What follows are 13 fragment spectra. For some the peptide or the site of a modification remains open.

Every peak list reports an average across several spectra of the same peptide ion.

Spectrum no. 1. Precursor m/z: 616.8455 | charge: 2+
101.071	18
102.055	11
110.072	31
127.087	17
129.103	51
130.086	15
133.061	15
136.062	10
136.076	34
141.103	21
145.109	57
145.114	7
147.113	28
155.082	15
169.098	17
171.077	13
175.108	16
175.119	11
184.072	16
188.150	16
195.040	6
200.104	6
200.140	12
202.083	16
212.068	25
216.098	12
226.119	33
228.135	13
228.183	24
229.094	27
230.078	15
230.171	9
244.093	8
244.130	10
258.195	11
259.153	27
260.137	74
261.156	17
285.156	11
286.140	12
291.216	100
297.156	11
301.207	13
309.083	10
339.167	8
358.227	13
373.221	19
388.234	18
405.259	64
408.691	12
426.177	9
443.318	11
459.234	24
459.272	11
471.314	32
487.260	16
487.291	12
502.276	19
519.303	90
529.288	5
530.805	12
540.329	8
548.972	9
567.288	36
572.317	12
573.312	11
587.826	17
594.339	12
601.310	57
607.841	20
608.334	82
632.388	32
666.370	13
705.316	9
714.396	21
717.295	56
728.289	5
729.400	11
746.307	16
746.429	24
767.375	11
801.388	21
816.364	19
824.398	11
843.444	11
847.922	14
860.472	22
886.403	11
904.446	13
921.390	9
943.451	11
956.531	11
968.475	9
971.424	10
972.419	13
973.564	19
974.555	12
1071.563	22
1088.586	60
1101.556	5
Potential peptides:
* (itraq4)-DLNNINNK(itraq4) | near certain
Modified residues: an iTRAQ 4-plex tag on the N-terminus and an iTRAQ 4-plex tag on K8
Assigned peaks: {"291.216": "y1+", "519.303": "y3+", "608.334": "precursor-NH3++", "260.137": "b1+", "405.259": "y2+", "601.310": "b4+", "145.109": "intact tag", "632.388": "y4+", "746.429": "y5+", "860.472": "y6+", "714.396": "b5+", "607.841": "precursor-H2O++", "502.276": "y3-NH3+", "373.221": "b2+", "973.564": "y7+", "388.234": "y2-NH3+", "487.260": "b3+", "974.555": "y7+ isotope", "573.312": "a4+", "843.444": "y6-NH3+", "956.531": "y7-NH3+", "729.400": "y5-NH3+", "459.272": "a3+"}

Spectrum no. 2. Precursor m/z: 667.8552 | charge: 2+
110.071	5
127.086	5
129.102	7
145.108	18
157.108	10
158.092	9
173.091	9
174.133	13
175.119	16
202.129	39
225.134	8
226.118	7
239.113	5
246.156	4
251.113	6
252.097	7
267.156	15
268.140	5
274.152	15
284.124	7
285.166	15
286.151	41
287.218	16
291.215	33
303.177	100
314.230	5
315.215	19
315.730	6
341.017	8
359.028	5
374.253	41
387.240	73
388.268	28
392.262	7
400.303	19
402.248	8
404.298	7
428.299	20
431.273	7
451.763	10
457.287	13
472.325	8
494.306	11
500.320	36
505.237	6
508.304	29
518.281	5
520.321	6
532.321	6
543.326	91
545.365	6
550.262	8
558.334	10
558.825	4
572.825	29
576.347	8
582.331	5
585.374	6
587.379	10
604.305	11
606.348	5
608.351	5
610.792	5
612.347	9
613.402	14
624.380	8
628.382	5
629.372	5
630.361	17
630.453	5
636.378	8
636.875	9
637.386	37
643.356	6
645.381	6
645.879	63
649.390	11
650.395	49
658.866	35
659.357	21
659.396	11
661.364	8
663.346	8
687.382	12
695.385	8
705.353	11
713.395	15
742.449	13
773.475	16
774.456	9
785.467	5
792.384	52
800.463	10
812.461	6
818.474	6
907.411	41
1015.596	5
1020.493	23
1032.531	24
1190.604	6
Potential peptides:
* (itraq4)-GIIDSTVSDQR | near certain
Modified residues: an iTRAQ 4-plex tag on the N-terminus
Assigned peaks: {"303.177": "y2+", "543.326": "b4+", "792.384": "y7+", "286.151": "y2-NH3+", "907.411": "y8+", "202.129": "b1+", "1032.531": "b9+", "1020.493": "y9+", "428.299": "b3+", "400.303": "a3+", "315.215": "b2+", "145.108": "intact tag", "630.361": "b5+", "287.218": "a2+", "175.119": "y1+", "285.166": "y2-H2O+", "713.395": "b6-H2O+", "174.133": "a1+", "604.305": "y5+", "705.353": "y6+", "157.108": "y1-H2O+", "612.347": "b5-H2O+", "158.092": "y1-NH3+", "812.461": "b7-H2O+", "505.237": "y4+"}

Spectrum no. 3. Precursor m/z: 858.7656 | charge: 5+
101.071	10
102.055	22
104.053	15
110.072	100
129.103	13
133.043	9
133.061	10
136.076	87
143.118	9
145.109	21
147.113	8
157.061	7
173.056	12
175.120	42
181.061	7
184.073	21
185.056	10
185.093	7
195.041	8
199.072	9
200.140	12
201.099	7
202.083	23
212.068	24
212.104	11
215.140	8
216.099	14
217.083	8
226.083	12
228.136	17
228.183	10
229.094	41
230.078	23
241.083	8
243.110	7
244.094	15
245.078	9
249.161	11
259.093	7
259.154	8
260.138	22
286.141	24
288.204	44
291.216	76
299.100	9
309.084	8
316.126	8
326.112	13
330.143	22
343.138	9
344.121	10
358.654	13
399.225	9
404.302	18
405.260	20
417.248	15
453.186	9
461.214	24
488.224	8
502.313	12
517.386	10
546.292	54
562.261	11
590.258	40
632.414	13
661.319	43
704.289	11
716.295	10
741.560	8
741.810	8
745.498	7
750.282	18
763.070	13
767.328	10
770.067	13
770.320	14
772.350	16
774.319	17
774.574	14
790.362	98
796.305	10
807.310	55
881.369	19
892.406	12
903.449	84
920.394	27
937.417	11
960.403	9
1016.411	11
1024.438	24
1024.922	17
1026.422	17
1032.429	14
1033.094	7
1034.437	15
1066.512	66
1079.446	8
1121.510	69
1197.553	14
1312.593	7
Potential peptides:
* (itraq4)-DSNEC(cam)GLNNNQHYNNEHINNDHSNNMYIEDEEIR | near certain
Modified residues: an iTRAQ 4-plex tag on the N-terminus and carbamidomethylation on C5
Assigned peaks: {"110.072": "imm H", "790.362": "y6+", "136.076": "imm Y", "903.449": "y7+", "1066.512": "y8+", "807.310": "b6+", "546.292": "y4+", "288.204": "y2+", "661.319": "y5+", "175.120": "y1+", "229.094": "internal NN", "590.258": "b4+", "920.394": "b7+", "461.214": "b3+", "230.078": "internal ND", "202.083": "internal SN", "102.055": "imm E", "260.138": "b1+", "184.073": "internal SN-H2O", "145.109": "intact tag", "750.282": "b5+", "228.136": "internal LN", "772.350": "y6-H2O+", "244.094": "internal NE", "104.053": "imm M", "417.248": "y3+", "1034.437": "b8+", "216.099": "internal NE-CO", "1197.553": "y9+", "892.406": "a7+", "200.140": "internal LN-CO", "226.083": "internal NE-H2O", "562.261": "a4+", "101.071": "imm Q", "344.121": "internal NND", "453.186": "internal HSNN", "245.078": "internal ED", "343.138": "internal NNN", "133.043": "imm C(cam)", "316.126": "internal SNN", "217.083": "internal ED-CO", "241.083": "internal EE-H2O", "259.093": "internal EE", "201.099": "internal NN-CO", "243.110": "internal NQ"}

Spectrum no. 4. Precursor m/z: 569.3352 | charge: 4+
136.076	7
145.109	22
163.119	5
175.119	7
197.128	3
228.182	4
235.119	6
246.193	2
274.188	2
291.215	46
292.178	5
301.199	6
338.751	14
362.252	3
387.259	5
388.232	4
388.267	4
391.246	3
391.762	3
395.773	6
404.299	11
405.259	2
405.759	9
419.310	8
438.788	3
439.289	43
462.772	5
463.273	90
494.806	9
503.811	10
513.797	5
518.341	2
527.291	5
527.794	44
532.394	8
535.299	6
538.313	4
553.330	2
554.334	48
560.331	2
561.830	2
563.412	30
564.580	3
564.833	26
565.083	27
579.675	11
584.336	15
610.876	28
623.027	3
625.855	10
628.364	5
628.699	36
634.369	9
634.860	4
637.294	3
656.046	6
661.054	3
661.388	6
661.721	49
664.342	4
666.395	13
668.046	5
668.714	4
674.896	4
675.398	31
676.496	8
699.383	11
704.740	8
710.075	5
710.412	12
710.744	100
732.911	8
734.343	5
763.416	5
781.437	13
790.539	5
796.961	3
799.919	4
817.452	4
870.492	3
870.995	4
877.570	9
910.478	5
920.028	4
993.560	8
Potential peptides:
* (itraq4)-FVFK(itraq4)DEITESNIK(itraq4)K(itraq4) | near certain
Modified residues: an iTRAQ 4-plex tag on the N-terminus, an iTRAQ 4-plex tag on K4, an iTRAQ 4-plex tag on K13 and an iTRAQ 4-plex tag on K14
Assigned peaks: {"463.273": "b5++", "661.721": "y13+++", "554.334": "y7++", "291.215": "y1+", "527.794": "b6++", "439.289": "y5++", "628.699": "y12+++", "675.398": "y9++", "563.412": "y2+", "610.876": "y8++", "565.083": "precursor-NH3++++", "564.833": "precursor-H2O++++", "145.109": "intact tag", "584.336": "b7++", "338.751": "y3++", "666.395": "y9-H2O++", "579.675": "y11+++", "699.383": "b9++", "625.855": "b8-H2O++", "503.811": "y6++", "405.759": "b4++", "634.369": "internal VFK(itraq4)D", "494.806": "y6-H2O++", "877.570": "y5+", "676.496": "y3+", "732.911": "y10++", "395.773": "y4++", "535.299": "internal FK(itraq4)D", "387.259": "y4-NH3++", "790.539": "y4+", "292.178": "b1+", "538.313": "b3+", "799.919": "b11++", "634.860": "b8++", "388.232": "internal K(itraq4)D", "664.342": "internal FK(itraq4)DE", "391.246": "b2+", "274.188": "y1-NH3+"}

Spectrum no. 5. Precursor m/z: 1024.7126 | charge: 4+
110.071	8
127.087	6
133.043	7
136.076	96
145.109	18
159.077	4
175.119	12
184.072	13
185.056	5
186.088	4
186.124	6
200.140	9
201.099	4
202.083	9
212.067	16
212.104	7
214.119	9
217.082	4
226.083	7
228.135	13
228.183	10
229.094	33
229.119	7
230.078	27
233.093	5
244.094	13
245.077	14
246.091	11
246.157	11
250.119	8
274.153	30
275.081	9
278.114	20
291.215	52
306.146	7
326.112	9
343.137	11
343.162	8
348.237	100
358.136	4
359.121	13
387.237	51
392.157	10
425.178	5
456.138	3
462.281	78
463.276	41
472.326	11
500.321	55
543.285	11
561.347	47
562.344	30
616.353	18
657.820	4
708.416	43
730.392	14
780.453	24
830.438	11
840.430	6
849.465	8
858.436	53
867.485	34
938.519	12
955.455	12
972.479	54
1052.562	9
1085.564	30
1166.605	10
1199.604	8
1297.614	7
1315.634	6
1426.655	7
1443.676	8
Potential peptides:
* (itraq4)-ELIDNENLNDEYNNNVNMNC(cam)SNYNNASAFVNGK(itraq4) | very likely
Modified residues: an iTRAQ 4-plex tag on the N-terminus, carbamidomethylation on C20 and an iTRAQ 4-plex tag on K33
Assigned peaks: {"348.237": "y2+", "136.076": "imm Y", "462.281": "y3+", "500.321": "b3+", "972.479": "b7+", "858.436": "b6+", "291.215": "y1+", "387.237": "b2+", "561.347": "y4+", "708.416": "y5+", "229.094": "internal NN", "562.344": "y4+ isotope", "274.153": "b1+", "1085.564": "b8+", "230.078": "internal DN", "278.114": "internal YN", "145.109": "intact tag", "245.077": "internal DE", "184.072": "internal SN-H2O", "228.135": "internal NL", "244.094": "internal NE", "359.121": "internal DNE", "955.455": "b7-NH3+", "246.157": "a1+", "472.326": "a3+", "246.091": "internal NM", "343.137": "internal NNN", "830.438": "a6+", "392.157": "internal YNN", "202.083": "internal SN", "214.119": "internal NV", "275.081": "internal NC(cam)", "200.140": "internal NL-CO", "1443.676": "b11+", "849.465": "y7-NH3+", "1199.604": "b9+", "343.162": "internal IDN", "250.119": "internal YN-CO", "226.083": "internal NE-H2O", "1297.614": "b10-NH3+", "133.043": "imm C(cam)", "1426.655": "b11-NH3+", "229.119": "internal ID", "306.146": "internal SAF", "186.124": "internal NV-CO", "840.430": "b6-H2O+", "186.088": "internal NA", "217.082": "internal DE-CO", "159.077": "internal AS", "358.136": "internal NEN", "201.099": "internal NN-CO"}

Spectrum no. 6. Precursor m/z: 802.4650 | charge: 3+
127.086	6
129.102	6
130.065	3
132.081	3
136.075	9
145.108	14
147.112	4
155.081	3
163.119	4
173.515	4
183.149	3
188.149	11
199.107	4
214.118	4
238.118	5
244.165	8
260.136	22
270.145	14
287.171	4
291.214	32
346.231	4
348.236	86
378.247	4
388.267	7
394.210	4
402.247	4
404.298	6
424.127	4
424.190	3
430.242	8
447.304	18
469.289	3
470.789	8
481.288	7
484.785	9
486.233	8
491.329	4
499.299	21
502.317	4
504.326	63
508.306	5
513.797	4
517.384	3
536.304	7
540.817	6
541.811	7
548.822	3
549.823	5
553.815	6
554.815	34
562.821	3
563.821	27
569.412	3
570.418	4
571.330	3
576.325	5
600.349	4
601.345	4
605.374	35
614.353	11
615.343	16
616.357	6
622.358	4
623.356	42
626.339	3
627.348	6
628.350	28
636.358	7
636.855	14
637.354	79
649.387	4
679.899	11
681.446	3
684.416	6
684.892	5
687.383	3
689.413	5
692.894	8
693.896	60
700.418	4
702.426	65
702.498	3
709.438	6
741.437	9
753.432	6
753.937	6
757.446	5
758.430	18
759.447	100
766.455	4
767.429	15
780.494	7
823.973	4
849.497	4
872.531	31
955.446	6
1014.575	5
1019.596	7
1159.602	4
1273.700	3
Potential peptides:
* (itraq4)-DPEK(itraq4)PIGTFLFLGPTGVGK(itraq4) | near certain
Modified residues: an iTRAQ 4-plex tag on the N-terminus, an iTRAQ 4-plex tag on K4 and an iTRAQ 4-plex tag on K19
Assigned peaks: {"759.447": "y7+", "348.236": "y2+", "637.354": "b9++", "702.426": "y6+", "504.326": "y4+", "693.896": "b10++", "605.374": "y5+", "554.815": "b8-H2O++", "291.214": "y1+", "872.531": "y8+", "628.350": "b9-H2O++", "563.821": "b8++", "260.136": "b1+", "499.299": "internal PEK(itraq4)", "447.304": "y3+", "758.430": "b4+", "767.429": "b11++", "145.108": "intact tag", "741.437": "y7-H2O+", "484.785": "b6++", "486.233": "b3+", "1019.596": "y9+", "481.288": "internal PEK(itraq4)-H2O", "709.438": "internal PEK(itraq4)PI", "127.086": "internal GP-CO", "684.416": "y6-H2O+", "684.892": "b10-H2O++", "766.455": "internal PEK(itraq4)PIG", "402.247": "internal EK(itraq4)", "214.118": "internal GVG", "199.107": "internal PT", "823.973": "b12++", "155.081": "internal GP", "1273.700": "b9+"}

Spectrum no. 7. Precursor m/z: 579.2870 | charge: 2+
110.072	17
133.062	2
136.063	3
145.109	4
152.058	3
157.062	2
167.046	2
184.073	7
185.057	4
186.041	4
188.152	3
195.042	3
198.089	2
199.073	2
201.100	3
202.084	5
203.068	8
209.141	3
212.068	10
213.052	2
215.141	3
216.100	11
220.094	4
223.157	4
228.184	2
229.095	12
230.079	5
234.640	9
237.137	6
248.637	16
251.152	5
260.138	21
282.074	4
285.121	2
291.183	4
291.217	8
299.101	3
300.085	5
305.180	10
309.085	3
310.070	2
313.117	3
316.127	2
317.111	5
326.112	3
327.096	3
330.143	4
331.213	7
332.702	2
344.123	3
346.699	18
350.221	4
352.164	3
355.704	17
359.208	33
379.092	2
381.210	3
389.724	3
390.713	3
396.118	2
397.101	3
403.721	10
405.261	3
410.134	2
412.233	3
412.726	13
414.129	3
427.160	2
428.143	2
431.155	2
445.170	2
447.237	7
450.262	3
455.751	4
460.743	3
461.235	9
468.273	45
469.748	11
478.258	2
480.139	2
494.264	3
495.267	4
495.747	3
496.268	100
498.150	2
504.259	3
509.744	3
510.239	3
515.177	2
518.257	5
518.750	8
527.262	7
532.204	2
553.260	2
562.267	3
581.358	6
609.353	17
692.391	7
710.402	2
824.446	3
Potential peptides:
* (itraq4)-DVHITNNNS | near certain
Modified residues: an iTRAQ 4-plex tag on the N-terminus
Assigned peaks: {"496.268": "b3+", "468.273": "a3+", "359.208": "b2+", "260.138": "b1+", "346.699": "b5-H2O++", "355.704": "b5++", "609.353": "b4+", "110.072": "imm H", "412.726": "b6++", "229.095": "internal NN", "216.100": "internal TN", "469.748": "b7++", "403.721": "b6-H2O++", "305.180": "b4++", "461.235": "b7-NH3++", "203.068": "y2-NH3+", "692.391": "b5-H2O+", "331.213": "a2+", "237.137": "internal VH", "581.358": "a4+", "251.152": "internal HI", "202.084": "y2-H2O+", "518.257": "b8-NH3++", "317.111": "y3-NH3+", "223.157": "internal HI-CO", "220.094": "y2+", "145.109": "intact tag", "350.221": "internal VHI", "330.143": "internal TNN", "460.743": "b7-H2O++", "824.446": "b6+", "209.141": "internal VH-CO", "201.100": "internal NN-CO", "215.141": "internal IT", "198.089": "internal TN-H2O", "710.402": "b5+", "316.127": "y3-H2O+", "532.204": "y5-NH3+", "431.155": "y4-NH3+", "478.258": "b3-H2O+"}

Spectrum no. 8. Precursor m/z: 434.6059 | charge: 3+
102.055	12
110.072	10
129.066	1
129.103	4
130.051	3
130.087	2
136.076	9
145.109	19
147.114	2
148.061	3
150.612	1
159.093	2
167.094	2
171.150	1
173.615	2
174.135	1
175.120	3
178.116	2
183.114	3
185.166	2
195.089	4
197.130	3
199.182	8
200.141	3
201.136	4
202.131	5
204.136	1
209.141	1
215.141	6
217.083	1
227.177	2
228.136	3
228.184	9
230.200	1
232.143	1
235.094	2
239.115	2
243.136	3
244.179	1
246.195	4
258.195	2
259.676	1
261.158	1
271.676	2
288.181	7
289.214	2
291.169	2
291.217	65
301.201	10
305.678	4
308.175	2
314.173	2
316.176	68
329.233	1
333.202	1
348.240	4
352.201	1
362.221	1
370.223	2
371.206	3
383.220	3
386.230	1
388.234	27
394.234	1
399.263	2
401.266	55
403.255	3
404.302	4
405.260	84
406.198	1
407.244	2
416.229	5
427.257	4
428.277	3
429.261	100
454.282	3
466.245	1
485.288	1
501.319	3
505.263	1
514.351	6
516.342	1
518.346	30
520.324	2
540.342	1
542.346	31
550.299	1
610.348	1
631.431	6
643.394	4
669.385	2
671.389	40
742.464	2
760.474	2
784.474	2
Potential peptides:
* (itraq4)-GNILEIINK(itraq4) | near certain
Modified residues: an iTRAQ 4-plex tag on the N-terminus and an iTRAQ 4-plex tag on K9
Assigned peaks: {"429.261": "b3+", "405.260": "y2+", "316.176": "b2+", "291.217": "y1+", "401.266": "a3+", "671.389": "b5+", "542.346": "b4+", "518.346": "y3+", "388.234": "y2-NH3+", "145.109": "intact tag", "102.055": "imm E", "199.182": "internal IL-CO", "288.181": "a2+", "514.351": "a4+", "215.141": "internal LE-CO", "631.431": "y4+", "202.131": "b1+", "643.394": "a5+", "243.136": "internal LE", "228.136": "internal NI", "200.141": "internal NI-CO", "428.277": "y6-H2O++", "501.319": "y3-NH3+", "784.474": "b6+", "760.474": "y5+", "227.177": "internal IL", "742.464": "y5-H2O+", "174.135": "a1+", "259.676": "y3++"}

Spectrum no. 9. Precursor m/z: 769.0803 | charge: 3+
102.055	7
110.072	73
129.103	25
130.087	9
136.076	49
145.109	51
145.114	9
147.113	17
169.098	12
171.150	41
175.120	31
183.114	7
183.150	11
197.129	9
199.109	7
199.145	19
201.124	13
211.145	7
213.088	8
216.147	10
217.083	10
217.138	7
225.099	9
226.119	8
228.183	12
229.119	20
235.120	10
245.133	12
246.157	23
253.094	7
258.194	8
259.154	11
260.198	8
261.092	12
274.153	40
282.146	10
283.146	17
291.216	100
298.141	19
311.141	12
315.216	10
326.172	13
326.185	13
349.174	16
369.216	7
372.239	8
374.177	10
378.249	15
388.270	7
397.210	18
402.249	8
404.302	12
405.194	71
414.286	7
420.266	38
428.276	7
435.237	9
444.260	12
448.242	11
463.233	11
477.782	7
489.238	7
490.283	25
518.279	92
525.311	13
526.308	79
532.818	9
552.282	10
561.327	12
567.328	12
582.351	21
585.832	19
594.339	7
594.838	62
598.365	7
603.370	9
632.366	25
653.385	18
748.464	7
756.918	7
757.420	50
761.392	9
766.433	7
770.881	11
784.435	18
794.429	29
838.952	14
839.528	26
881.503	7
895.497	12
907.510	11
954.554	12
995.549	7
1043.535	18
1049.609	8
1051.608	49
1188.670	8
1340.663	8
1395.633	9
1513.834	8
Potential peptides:
* (itraq4)-E(pyro)M(ox)ILYPIDHPDK(itraq4)FEK(itraq4) | near certain
Modified residues: an iTRAQ 4-plex tag on the N-terminus, cyclisation to pyroglutamate on E1, oxidation on M2, an iTRAQ 4-plex tag on K12 and an iTRAQ 4-plex tag on K15
Assigned peaks: {"291.216": "y1+", "526.308": "y6++", "110.072": "imm H", "594.838": "y7++", "145.109": "intact tag", "757.420": "y10++", "136.076": "imm Y", "1051.608": "y6+", "839.528": "y4+", "585.832": "y7-H2O++", "838.952": "y11++", "326.172": "internal PID", "567.328": "y3+", "954.554": "y5+", "895.497": "y12++", "463.233": "internal PIDH", "761.392": "internal PDK(itraq4)FE", "1188.670": "y7+", "402.249": "y2-H2O+", "1513.834": "y10+", "489.238": "internal YPID", "477.782": "y5++", "102.055": "imm E"}

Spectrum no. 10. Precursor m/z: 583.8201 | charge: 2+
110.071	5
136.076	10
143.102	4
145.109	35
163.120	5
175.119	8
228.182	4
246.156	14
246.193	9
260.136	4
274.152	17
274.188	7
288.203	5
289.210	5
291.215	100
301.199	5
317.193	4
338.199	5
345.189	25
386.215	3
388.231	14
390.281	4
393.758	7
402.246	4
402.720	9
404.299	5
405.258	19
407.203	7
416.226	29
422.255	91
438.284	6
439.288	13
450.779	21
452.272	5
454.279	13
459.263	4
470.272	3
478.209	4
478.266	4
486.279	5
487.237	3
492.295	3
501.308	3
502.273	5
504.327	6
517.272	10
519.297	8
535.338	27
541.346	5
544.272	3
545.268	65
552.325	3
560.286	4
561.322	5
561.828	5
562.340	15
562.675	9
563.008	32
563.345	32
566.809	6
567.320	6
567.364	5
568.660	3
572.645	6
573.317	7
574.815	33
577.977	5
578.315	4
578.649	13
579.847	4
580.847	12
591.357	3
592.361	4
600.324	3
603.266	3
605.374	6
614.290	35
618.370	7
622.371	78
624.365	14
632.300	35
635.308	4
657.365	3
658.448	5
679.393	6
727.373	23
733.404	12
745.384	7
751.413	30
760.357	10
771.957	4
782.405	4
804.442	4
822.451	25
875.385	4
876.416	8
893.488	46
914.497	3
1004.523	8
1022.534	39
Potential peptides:
* (itraq4)-EAAESIMK(itraq4) | near certain
Modified residues: an iTRAQ 4-plex tag on the N-terminus and an iTRAQ 4-plex tag on K8
Assigned peaks: {"291.215": "y1+", "422.255": "y2+", "622.371": "y4+", "545.268": "b4+", "893.488": "y7+", "614.290": "b5-H2O+", "145.109": "intact tag", "632.300": "b5+", "574.815": "precursor-H2O++", "751.413": "y5+", "416.226": "b3+", "535.338": "y3+", "345.189": "b2+", "822.451": "y6+", "727.373": "b6-H2O+", "274.152": "b1+", "246.156": "a1+", "388.231": "a3+", "733.404": "y5-H2O+", "517.272": "a4+", "402.720": "y6-H2O++", "274.188": "y1-NH3+", "745.384": "b6+", "804.442": "y6-H2O+", "317.193": "a2+"}

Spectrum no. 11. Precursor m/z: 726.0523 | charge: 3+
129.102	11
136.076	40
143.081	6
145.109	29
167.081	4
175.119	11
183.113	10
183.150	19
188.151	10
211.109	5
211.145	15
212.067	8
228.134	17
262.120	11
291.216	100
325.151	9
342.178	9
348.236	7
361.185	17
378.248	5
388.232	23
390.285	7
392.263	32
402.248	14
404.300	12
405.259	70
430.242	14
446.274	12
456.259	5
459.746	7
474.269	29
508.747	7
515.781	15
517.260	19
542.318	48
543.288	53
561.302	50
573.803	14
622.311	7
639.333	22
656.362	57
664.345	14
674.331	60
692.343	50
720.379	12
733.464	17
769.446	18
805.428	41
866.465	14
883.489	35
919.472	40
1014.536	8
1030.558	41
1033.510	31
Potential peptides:
* (itraq4)-DTLSMLNNIFNINHNK(itraq4) | near certain
Modified residues: an iTRAQ 4-plex tag on the N-terminus and an iTRAQ 4-plex tag on K16 | Protein: Protein DOP1 homolog PFC0245c (PFC0245c, O97239) | Taxon: Plasmodium falciparum
Assigned peaks: {"291.216": "y1+", "405.259": "y2+", "674.331": "b5-H2O+", "656.362": "y4+", "543.288": "b4-H2O+", "692.343": "b5+", "561.302": "b4+", "542.318": "y3+", "805.428": "b6+", "1030.558": "y7+", "919.472": "b7+", "883.489": "y6+", "1033.510": "b8+", "145.109": "intact tag", "474.269": "b3+", "388.232": "y2-NH3+", "639.333": "y4-NH3+", "769.446": "y5+", "228.134": "internal LN", "361.185": "b2+", "515.781": "y7++", "664.345": "a5+", "866.465": "y6-NH3+", "446.274": "a3+", "720.379": "precursor-NH3+++", "262.120": "internal FN", "342.178": "internal LNN", "456.259": "b3-H2O+"}

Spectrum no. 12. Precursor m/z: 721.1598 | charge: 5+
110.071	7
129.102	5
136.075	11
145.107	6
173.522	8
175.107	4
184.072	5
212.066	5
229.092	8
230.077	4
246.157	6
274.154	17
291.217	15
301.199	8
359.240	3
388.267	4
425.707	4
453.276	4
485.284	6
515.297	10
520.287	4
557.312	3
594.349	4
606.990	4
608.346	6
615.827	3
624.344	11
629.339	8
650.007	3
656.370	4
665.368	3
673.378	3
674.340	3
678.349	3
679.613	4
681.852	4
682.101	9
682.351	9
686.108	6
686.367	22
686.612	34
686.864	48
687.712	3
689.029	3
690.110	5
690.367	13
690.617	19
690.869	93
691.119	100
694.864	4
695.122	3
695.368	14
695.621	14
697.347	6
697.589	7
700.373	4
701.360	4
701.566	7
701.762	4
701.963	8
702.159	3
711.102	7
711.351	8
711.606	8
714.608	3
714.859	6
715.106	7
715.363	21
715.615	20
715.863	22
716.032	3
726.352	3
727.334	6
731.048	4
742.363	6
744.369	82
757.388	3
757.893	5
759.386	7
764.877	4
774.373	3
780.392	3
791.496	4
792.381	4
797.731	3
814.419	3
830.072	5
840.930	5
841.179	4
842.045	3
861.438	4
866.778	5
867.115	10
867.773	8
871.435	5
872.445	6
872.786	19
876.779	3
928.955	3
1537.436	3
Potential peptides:
* (itraq4)-EIQNDPK(itraq4)DS(ph)ELEK(itraq4)NSDNNNNNNK(itraq4)K(itraq4) | toss-up
* (itraq4)-EIQNDPK(itraq4)DSELEK(itraq4)NS(ph)DNNNNNNK(itraq4)K(itraq4) | long shot
Assigned peaks (first sequence): {"744.369": "b5+", "274.154": "b1+", "291.217": "y1+", "624.344": "y8++", "515.297": "b3+", "701.963": "precursor-H3PO4^5 2nd isotope", "629.339": "b4+", "701.566": "precursor-H3PO4^5", "727.334": "b5-NH3+", "145.107": "intact tag", "246.157": "a1+", "701.762": "precursor-H3PO4^5 isotope", "791.496": "y4+", "681.852": "y9++", "453.276": "y5++", "557.312": "b7++", "702.159": "precursor-H3PO4^5 3rd isotope", "359.240": "a2+", "615.827": "y8-NH3++", "726.352": "b5-H2O+"}

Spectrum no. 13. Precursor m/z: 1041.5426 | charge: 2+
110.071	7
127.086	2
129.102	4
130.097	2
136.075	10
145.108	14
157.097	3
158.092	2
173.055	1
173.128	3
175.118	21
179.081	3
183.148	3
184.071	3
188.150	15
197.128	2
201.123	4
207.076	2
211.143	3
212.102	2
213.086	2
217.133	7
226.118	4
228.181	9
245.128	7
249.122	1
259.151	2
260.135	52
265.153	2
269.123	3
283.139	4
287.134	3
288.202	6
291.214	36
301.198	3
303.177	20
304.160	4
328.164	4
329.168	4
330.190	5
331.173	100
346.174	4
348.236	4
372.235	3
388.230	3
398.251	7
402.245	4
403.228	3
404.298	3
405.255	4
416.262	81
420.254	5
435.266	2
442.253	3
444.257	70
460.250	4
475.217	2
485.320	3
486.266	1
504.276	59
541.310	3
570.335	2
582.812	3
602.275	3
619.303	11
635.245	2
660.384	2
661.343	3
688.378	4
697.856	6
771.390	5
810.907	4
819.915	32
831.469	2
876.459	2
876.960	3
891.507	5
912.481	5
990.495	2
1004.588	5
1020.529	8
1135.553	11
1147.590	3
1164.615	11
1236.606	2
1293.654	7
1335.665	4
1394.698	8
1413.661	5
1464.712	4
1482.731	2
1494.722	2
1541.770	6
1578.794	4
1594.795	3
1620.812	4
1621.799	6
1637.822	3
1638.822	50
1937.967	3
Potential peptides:
* (itraq4)-DALPFTEC(cam)LK(itraq4)DTVER | near certain
Modified residues: an iTRAQ 4-plex tag on the N-terminus, carbamidomethylation on C8 and an iTRAQ 4-plex tag on K10
Assigned peaks: {"331.173": "b2+", "416.262": "a3+", "444.257": "b3+", "504.276": "y4+", "260.135": "b1+", "1638.822": "y12+", "819.915": "y12++", "175.118": "y1+", "303.177": "a2+", "145.108": "intact tag", "1164.615": "y8+", "619.303": "y5+", "1394.698": "y10+", "1293.654": "y9+", "217.133": "internal PF-CO", "245.128": "internal PF", "1621.799": "y12-NH3+", "1541.770": "y11+", "697.856": "y10++", "771.390": "y11++", "1004.588": "y7+", "891.507": "y6+", "688.378": "b5+", "201.123": "internal TV", "346.174": "internal PFT", "1620.812": "y12-H2O+", "810.907": "y12-H2O++", "304.160": "y2+", "328.164": "internal PFT-H2O", "1578.794": "b11+", "388.230": "internal K(itraq4)D", "403.228": "y3+", "287.134": "y2-NH3+", "876.960": "y13++ isotope", "602.275": "y5-NH3+", "541.310": "b4+", "661.343": "internal C(cam)LK(itraq4)D", "211.143": "internal LP", "173.128": "internal TV-CO", "1147.590": "y8-NH3+", "582.812": "y8++", "183.148": "internal LP-CO", "876.459": "y13++", "158.092": "y1-NH3+", "660.384": "a5+", "475.217": "internal PFTE", "635.245": "internal PFTEC(cam)", "486.266": "y4-H2O+", "249.122": "internal FT"}

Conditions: Sample origin: Plasmodium falciparum. Fragmentation by HCD.